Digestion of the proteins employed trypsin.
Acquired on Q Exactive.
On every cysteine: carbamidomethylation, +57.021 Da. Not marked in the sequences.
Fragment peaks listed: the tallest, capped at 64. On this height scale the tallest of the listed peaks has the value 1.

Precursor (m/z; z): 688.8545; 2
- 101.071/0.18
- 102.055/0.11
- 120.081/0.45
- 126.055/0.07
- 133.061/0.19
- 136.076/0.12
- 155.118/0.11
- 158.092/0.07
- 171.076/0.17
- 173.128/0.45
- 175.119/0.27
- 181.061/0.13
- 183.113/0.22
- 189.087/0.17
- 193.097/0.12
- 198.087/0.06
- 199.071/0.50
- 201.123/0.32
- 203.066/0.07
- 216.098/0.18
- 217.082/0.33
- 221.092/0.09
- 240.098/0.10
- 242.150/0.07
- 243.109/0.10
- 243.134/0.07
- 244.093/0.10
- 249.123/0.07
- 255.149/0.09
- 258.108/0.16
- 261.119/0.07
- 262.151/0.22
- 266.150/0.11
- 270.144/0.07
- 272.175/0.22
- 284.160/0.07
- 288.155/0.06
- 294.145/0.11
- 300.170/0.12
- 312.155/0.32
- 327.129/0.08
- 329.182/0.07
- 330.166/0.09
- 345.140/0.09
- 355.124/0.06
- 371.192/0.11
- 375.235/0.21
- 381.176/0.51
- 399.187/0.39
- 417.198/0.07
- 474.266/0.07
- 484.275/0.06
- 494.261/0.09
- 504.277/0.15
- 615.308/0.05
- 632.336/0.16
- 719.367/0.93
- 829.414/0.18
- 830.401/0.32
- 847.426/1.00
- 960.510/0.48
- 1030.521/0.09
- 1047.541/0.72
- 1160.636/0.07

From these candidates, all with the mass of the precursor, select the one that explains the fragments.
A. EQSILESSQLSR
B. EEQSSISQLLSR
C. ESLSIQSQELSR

Answer C: ESLSIQSQELSR. Matches (b and y ions) = 5 for A, 3 for B and 13 for C.

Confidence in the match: 99%
Peak assignments:
101.071: immonium Q
102.055: a1
158.092: y1-NH3
173.128: int(SL-CO)
175.119: y1
183.113: int(SL-H2O)
189.087: a2
198.087: int(QS-H2O)
199.071: b2-H2O
201.123: int(SL)
216.098: int(QS)
217.082: b2
240.098: int(QE-H2O)
242.150: int(IQ)
243.134: int(EL)
258.108: int(QE)
262.151: y2
270.144: int(SLS-H2O)
288.155: int(SLS)
312.155: b3-H2O
327.129: int(SQE-H2O)
329.182: int(SIQ)
330.166: b3
345.140: int(SQE)
371.192: int(QEL)
375.235: y3
399.187: b4-H2O
417.198: b4
504.277: y4
615.308: y5-NH3
632.336: y5
719.367: y6
829.414: y7-H2O
830.401: y7-NH3
847.426: y7
960.510: y8
1030.521: y9-NH3
1047.541: y9
1160.636: y10